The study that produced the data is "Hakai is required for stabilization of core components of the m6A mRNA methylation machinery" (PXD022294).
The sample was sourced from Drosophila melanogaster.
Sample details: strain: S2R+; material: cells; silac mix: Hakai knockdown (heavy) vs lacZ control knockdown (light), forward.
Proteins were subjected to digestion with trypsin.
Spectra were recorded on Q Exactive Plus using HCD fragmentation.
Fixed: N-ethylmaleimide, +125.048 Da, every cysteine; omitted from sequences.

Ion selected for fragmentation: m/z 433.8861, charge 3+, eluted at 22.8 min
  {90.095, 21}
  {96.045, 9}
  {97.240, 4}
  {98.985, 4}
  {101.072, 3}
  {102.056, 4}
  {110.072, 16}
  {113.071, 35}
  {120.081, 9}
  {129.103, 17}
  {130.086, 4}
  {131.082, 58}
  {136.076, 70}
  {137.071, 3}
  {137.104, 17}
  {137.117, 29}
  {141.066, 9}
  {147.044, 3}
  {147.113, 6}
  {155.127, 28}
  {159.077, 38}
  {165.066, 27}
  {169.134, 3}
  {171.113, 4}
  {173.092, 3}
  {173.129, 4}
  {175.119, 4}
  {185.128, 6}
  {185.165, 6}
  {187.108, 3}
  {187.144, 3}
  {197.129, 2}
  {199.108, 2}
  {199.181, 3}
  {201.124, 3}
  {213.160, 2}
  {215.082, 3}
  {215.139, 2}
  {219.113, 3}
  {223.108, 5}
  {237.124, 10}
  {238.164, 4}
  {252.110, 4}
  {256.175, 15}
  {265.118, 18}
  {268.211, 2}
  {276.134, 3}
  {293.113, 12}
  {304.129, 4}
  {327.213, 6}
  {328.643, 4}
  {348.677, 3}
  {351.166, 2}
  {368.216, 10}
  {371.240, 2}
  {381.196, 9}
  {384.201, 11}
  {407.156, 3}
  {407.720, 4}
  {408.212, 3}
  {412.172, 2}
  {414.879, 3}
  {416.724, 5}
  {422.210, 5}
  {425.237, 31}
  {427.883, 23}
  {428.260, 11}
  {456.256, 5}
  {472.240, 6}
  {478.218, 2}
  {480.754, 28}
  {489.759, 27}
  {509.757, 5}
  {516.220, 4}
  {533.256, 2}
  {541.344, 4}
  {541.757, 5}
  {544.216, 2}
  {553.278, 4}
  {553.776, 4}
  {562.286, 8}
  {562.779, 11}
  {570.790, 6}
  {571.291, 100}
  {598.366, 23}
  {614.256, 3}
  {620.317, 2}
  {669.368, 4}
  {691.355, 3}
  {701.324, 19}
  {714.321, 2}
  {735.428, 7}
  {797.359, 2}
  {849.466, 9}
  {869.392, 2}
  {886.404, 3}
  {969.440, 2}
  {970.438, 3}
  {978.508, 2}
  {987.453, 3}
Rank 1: GTYENHGLTATK[Label:13C(6)15N(2)] (0.99)
Calculated monoisotopic mass: 1298.6346 Da | Precursor mass error: +1.4 ppm | Explained intensity: 66% | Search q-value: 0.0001 | Protein: Protein croquemort (crq, Q27367) | Residues: 294-305 | Observed mass: 1298.636 Da
Peak assignments: y1 = 155.127 | y2 = 256.175 | y3 = 327.213 | y4 = 428.260 | y5 = 541.344 | y6 = 598.366 | y7 = 735.428 | y7++ = 368.216 | y8 = 849.466 | y8++ = 425.237 | y9 = 978.508 | y9++ = 489.759 | y10++ = 571.291 | y10+++ = 381.196 | y11+++ = 414.879 | b2 = 159.077 | y1-H2O = 137.117 | y2-H2O = 238.164 | y8-NH3++ = 416.724 | y9-H2O++ = 480.754 | y10-H2O++ = 562.286 | y10-NH3++ = 562.779 | b2-H2O = 141.066 | b3-H2O = 304.129 | b9-H2O++ = 478.218 | a2 = 131.082 | p-H2O+++ = 427.883 | internal GL = 171.113 | internal TA = 173.092 | internal LT-CO = 187.144 | internal LT-H2O = 197.129 | internal LT = 215.139 | internal TY-CO = 237.124 | internal NH = 252.110 | internal TY = 265.118 | internal YE = 293.113 | internal YEN = 407.156 | internal YENH = 544.216 | Imm-E = 102.056 | Imm-H = 110.072 | Imm-Y = 136.076